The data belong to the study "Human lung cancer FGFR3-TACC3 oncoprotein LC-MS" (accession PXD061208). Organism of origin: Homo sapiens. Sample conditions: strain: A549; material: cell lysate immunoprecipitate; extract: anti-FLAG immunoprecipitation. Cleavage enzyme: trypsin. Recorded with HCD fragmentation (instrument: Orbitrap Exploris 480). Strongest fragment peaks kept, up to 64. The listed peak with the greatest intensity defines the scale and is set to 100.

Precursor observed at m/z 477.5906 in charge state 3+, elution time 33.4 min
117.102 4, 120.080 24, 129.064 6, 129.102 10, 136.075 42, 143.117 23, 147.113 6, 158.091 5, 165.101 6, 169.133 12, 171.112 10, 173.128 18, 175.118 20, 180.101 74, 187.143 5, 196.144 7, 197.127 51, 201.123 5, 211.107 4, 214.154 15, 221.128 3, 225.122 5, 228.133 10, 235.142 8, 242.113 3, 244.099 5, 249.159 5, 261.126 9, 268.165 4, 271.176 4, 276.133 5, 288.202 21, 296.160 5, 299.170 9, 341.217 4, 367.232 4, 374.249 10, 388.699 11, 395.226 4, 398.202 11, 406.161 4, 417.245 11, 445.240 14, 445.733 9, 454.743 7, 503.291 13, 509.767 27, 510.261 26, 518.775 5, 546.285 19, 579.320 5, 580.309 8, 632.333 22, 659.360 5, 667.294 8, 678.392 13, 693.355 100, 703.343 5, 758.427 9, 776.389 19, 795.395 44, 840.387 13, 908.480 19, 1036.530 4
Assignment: (pyro)-ELAVQIYEEARK
ID confidence: 0.70
Neutral mass: 1429.750 Da
Annotated peaks:
a(2)	197.127
y(6)	795.395
imm. Y	136.075
y(8)-H2O 2+	509.767
y(8)-NH3 2+	510.261
y(5)	632.333
y(7)	908.480
y(4)	503.291
y(6) 2+	398.202
y(3)	374.249
y(1)-H2O	129.102
y(7)-H2O 2+	445.733
int AVQ	299.170
y(7) 2+	454.743
y(1)	147.113
b(2)	225.122
y(8) 2+	518.775
b(3)	296.160
y(8)	1036.530
a(4)	367.232
a(3)	268.165
int VQI	341.217
b(4)	395.226